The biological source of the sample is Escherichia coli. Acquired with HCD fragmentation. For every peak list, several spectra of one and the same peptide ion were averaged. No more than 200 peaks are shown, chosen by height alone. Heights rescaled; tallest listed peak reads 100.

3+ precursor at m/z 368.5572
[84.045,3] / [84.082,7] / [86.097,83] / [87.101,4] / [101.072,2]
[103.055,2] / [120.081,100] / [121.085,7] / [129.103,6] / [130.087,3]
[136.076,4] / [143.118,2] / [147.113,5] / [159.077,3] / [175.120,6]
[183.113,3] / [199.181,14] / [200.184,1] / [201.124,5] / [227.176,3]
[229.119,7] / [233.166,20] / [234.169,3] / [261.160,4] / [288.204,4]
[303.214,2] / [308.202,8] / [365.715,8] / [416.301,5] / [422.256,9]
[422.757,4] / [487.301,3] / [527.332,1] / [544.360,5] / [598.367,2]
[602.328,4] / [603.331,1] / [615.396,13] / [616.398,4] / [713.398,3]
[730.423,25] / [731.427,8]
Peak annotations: y1+ +K = 147.113; y2+ +R = 303.214; y3+ +L = 416.301; y4+ +Q = 544.360; y5+ +A = 615.396; y5++ = 308.202; y6+ +D = 730.423; y6++ = 365.715; y7++ +I = 422.256; b2+ +FL = 261.160; y1-H2O+ = 129.103; y1-NH3+ = 130.087; y4-NH3+ = 527.332; y5-NH3+ = 598.367; y6-NH3+ = 713.398; a2+ = 233.166; internal LI-CO = 199.181; internal ID-CO = 201.124; internal LI = 227.176; internal ID = 229.119; immonium Q-NH3 = 84.045; immonium K-NH3 = 84.082; immonium L/I = 86.097; immonium Q = 101.072; immonium F = 120.081; immonium L/I iso1 = 87.101; immonium F iso1 = 121.085; internal LI-CO iso1 = 200.184; a2+ iso1 = 234.169; y7++ iso1 = 422.757; y5+ iso1 = 616.398; y6+ iso1 = 731.427
Hits:
* FLIDAQLRK [0.99]
Modified residues: none
Molecular formula: C51H86N14O13
Monoisotopic mass: 1102.6499 Da
Intensity explained: 92%
Bonds covered: 7 of 8